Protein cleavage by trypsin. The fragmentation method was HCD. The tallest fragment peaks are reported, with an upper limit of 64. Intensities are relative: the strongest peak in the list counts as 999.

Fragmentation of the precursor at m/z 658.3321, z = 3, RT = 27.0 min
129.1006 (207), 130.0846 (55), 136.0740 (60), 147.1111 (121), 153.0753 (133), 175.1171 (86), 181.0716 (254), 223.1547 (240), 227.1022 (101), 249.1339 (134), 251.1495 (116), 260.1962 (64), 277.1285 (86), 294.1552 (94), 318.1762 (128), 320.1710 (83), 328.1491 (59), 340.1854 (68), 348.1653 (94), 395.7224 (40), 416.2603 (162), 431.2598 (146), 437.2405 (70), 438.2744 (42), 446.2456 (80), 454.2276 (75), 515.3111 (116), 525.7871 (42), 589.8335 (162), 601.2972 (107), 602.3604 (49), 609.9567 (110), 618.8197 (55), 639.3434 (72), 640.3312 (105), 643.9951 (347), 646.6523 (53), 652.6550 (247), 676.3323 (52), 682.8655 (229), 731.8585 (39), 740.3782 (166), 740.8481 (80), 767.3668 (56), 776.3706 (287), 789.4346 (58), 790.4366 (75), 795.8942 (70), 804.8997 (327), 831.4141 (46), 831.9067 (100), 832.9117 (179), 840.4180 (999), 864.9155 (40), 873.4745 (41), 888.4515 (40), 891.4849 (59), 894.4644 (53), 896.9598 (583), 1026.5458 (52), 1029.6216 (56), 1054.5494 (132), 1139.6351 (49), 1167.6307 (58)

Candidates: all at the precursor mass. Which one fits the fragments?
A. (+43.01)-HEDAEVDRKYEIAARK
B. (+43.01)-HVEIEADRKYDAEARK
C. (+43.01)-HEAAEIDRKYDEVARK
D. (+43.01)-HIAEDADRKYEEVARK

Choice D, (+43.01)-HIAEDADRKYEEVARK.

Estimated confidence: 0.99
Peak assignments: 129.1006 -> y1-H2O+, 130.0846 -> y1-NH3+, 136.0740 -> immonium Y, 147.1111 -> y1+, 153.0753 -> a1+, 181.0716 -> b1+, 294.1552 -> b2+, 589.8335 -> y9++, 602.3604 -> y5+, 652.6550 -> parent-NH3+++, 682.8655 -> y11++, 731.8585 -> y12-NH3++, 740.3782 -> y12++, 795.8942 -> y13-H2O++, 804.8997 -> y13++, 831.4141 -> y14-H2O++, 831.9067 -> y14-NH3++, 840.4180 -> y14++, 888.4515 -> y15-NH3++, 894.4644 -> y7+, 896.9598 -> y15++